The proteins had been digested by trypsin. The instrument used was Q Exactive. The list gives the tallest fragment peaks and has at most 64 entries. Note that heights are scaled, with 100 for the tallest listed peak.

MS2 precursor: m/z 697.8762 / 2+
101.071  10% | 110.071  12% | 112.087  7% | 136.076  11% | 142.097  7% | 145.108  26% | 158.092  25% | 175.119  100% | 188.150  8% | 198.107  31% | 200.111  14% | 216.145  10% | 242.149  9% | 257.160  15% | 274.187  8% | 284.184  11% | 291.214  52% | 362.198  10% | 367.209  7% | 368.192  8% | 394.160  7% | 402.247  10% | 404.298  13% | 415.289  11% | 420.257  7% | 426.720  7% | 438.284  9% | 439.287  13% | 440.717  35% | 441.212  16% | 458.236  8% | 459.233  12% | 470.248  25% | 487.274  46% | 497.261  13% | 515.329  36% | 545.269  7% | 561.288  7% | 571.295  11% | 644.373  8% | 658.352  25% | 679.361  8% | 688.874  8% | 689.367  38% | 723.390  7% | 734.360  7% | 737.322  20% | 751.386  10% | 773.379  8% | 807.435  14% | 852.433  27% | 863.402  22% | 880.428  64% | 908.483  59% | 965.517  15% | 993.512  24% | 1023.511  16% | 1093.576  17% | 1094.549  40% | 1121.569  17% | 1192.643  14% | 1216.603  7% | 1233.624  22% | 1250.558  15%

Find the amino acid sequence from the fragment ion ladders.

The uncharged mass of the precursor at m/z 697.8762 (2+) is 1393.738 Da.

y ladder, starting at 19.018 for water plus a proton, read from the C-terminus:
y1 175.119: +156.101 = R
y2 274.187: +99.068 = V
y3 402.247: +128.060 = Q
y4 515.329: +113.082 = L/I
y5 644.373: +129.044 = E
y6 807.435: +163.062 = Y
y7 908.483: +101.048 = T
y8 1023.511: +115.028 = D
y9 1094.549: +71.038 = A
Beyond the last y ion, up to the whole peptide (MH+): 300.20 = R with the terminal +144.10

b fragments, read from the N-terminus, starting with one proton (1.007):
b ion 487.274: +486.267 = tentatively R + W, after taking off the terminal +144.10, order unknown
b ion 751.386: +264.112 = tentatively T + Y, order unknown
b ion 880.428: +129.042 = E
b ion 993.512: +113.084 = L/I
b ion 1121.569: +128.057 = Q
Subtract the last b ion from the whole peptide (MH+, less water): 255.17 = tentatively R + V, order unknown

The matched sequence, [iTRAQ4plex]-RADTYELQVR, has a theoretical mass of 1393.744 Da. Caveat: nothing in these steps tells L from I.

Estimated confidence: very high
Labelled peaks:
175.12  y1
880.43  b6
908.48  y7
487.27  b3
1094.55  y9
689.37  p-NH3++
515.33  y4
440.72  b6++
852.43  a6
145.11  whole tag
158.09  y1-NH3
470.25  b3-NH3
993.51  b7
863.40  b6-NH3
1093.58  a8
1121.57  b8
1023.51  y8
257.16  y2-NH3
965.52  a7
807.44  y6
497.26  b7++
571.30  b4-NH3
136.08  imm Y
751.39  b5
402.25  y3
101.07  imm Q
242.15  int LQ
274.19  y2
644.37  y5
688.87  p-H2O++
561.29  b8++
723.39  a5
734.36  b5-NH3
112.09  imm R-NH3
394.16  int TYE